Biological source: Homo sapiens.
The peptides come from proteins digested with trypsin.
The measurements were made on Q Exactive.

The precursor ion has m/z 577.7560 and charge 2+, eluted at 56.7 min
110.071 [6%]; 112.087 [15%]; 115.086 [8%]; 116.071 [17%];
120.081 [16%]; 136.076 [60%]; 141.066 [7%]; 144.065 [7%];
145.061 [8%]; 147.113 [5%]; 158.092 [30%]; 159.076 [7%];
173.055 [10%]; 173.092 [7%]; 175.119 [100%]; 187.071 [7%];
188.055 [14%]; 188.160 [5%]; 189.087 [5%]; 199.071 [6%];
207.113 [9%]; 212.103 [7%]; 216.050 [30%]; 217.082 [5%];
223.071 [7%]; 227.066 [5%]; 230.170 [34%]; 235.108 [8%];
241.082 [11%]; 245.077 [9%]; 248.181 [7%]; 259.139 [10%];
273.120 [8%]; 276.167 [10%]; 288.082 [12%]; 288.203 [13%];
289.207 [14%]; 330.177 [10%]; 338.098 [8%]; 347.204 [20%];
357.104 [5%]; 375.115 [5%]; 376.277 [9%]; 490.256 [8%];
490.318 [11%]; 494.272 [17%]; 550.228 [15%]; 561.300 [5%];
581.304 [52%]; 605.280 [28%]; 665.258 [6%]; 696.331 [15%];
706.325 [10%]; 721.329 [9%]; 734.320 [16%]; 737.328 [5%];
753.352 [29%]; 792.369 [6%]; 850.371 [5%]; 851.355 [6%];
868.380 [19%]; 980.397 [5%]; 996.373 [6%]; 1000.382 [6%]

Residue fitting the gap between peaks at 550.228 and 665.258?
The gap equals 115.030 and corresponds to aspartate (D), which has a residue mass of 115.027.

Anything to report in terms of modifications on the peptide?
Yes, it carries a TMT 6/10/11-plex tag on the N-terminus.

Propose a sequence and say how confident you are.
(tmt)-MEDEMDR
Assignment confidence: fairly confident

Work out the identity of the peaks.
175.119: y1
230.170: intact tag
158.092: y1-NH3
605.280: b3
734.320: b4
550.228: y4
112.087: immonium R-NH3
706.325: a4
490.256: b2
273.120: y2-NH3
665.258: y5
980.397: b6

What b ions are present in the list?
b2, b3, b4 and b6.